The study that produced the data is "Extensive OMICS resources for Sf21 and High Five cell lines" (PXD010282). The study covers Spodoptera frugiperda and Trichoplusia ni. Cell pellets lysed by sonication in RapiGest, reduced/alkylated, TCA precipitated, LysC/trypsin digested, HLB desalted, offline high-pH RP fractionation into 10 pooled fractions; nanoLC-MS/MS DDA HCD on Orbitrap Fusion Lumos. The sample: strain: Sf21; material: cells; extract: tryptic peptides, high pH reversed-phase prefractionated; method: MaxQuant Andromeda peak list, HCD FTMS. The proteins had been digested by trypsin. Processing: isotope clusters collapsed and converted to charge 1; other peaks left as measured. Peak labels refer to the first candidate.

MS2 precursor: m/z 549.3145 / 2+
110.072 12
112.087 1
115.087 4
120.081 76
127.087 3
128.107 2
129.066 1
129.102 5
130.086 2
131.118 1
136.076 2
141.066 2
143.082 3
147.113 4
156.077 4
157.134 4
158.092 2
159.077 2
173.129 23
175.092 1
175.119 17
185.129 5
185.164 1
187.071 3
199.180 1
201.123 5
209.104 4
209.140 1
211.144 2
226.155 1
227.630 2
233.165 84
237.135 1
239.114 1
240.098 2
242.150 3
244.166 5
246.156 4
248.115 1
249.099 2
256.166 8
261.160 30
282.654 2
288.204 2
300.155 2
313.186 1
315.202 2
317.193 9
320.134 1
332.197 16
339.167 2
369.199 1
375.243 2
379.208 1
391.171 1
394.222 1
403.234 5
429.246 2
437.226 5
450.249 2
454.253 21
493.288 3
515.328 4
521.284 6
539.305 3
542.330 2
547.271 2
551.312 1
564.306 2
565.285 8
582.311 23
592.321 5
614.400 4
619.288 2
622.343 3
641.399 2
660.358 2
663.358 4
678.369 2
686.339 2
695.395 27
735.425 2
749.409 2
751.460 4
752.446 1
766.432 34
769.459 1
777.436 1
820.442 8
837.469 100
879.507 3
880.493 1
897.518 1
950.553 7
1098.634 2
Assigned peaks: 110.07 [immonium H]; 112.09 [immonium R-NH3]; 115.09 [internal-AA-CO]; 120.08 [immonium F]; 143.08 [internal-AA]; 157.13 [internal-IA-CO]; 158.09 [y1-NH3+]; 175.12 [y1+]; 185.13 [internal-IA]; 209.10 [internal-HA]; 233.17 [a2+]; 242.15 [internal-LQ]; 246.16 [y2+]; 256.17 [internal-IAA]; 261.16 [b2+]; 313.19 [internal-ALQ]; 317.19 [y3+]; 332.20 [b3+]; 379.21 [internal-LQH]; 403.23 [b4+]; 437.23 [y4-NH3+]; 450.25 [internal-ALQH]; 454.25 [y4+]; 565.29 [y5-NH3+]; 582.31 [y5+]; 678.37 [y6-NH3+]; 695.40 [y6+]; 749.41 [y7-NH3+]; 766.43 [y7+]; 820.44 [y8-NH3+]; 837.47 [y8+]; 950.55 [y9+]
Hits: {"FIAALQHAAR": "99%"}
Modifications: none | Molecular formula: C50H80N16O12 | Calculated mass: 1096.6142 Da | Precursor error: +0.3 ppm | Matched intensity: 76% | Order not fixed by the main ion series: none